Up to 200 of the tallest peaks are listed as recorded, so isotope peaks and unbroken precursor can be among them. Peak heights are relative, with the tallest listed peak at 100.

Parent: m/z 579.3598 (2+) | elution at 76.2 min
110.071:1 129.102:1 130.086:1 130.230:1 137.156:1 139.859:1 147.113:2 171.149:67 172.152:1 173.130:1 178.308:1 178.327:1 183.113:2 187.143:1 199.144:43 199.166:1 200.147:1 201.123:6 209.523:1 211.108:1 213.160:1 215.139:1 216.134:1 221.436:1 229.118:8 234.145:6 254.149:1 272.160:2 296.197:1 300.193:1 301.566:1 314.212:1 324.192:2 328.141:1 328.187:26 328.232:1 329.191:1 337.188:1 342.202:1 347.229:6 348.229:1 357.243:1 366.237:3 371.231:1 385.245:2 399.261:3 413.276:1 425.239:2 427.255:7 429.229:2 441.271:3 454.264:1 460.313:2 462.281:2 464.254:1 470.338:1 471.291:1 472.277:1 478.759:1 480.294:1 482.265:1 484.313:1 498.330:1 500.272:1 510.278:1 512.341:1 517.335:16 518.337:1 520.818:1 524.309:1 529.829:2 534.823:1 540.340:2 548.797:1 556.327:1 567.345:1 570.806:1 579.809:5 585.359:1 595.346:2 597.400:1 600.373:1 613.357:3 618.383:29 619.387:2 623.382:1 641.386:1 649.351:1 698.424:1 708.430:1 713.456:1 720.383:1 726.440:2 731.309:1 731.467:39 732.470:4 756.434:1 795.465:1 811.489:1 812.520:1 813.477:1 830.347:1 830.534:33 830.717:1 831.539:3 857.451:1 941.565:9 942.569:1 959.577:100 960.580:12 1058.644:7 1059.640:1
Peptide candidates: {"VVEVLTGLLSK": "99%"}
Modified residues: none
Chemical formula: C53H96N12O16
Error: -1.4 ppm
Bond coverage: 10 of 10
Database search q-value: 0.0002
From protein: 3-isopropylmalate dehydrogenase (FGENESH: predicted gene_5.120, A0A0K3CAD4)
Taxon: Rhodotorula toruloides
Precursor neutral mass: 1156.705 Da
Marked peaks: 129.102 [y1-H2O+], 130.086 [y1-NH3+], 147.113 [y1+], 171.149 [a2+], 172.152 [a2+ M+1], 173.130 [internal-LS-CO], 183.113 [internal-LS-H2O], 187.143 [internal-LT-CO], 199.144 [b2+], 200.147 [b2+ M+1], 201.123 [internal-LS], 211.108 [internal-VE-H2O], 213.160 [internal-VL], 215.139 [internal-LT], 216.134 [y2-H2O+], 229.118 [internal-VE], 234.145 [y2+], 254.149 [internal-LTG-H2O], 272.160 [internal-LTG], 300.193 [a3+], 324.192 [internal-EVL-H2O], 328.187 [b3+], 329.191 [b3+ M+1], 342.202 [internal-EVL], 347.229 [y3+], 348.229 [y3+ M+1], 366.237 [y7++], 371.231 [internal-VLTG], 385.245 [internal-LTGL], 399.261 [a4+], 427.255 [b4+], 441.271 [internal-VEVL], 460.313 [y4+], 471.291 [y9-H2O++], 480.294 [y9++], 512.341 [a5+], 517.335 [y5+], 518.337 [y5+ M+1], 520.818 [y10-H2O++], 529.829 [y10++], 540.340 [b5+], 600.373 [y6-H2O+], 618.383 [y6+], 619.387 [y6+ M+1], 623.382 [b6-H2O+], 641.386 [b6+], 713.456 [y7-H2O+], 731.467 [y7+], 732.470 [y7+ M+1], 811.489 [b8+], 812.520 [y8-H2O+], 830.534 [y8+], 831.539 [y8+ M+1], 941.565 [y9-H2O+], 942.569 [y9-H2O+ M+1], 959.577 [y9+], 960.580 [y9+ M+1], 1058.644 [y10+], 1059.640 [y10+ M+1]

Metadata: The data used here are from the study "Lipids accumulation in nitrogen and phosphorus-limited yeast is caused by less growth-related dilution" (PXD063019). Organisms in this study: Yarrowia lipolytica and Rhodotorula toruloides. enzyme=trypsin. Fragmentation by HCD.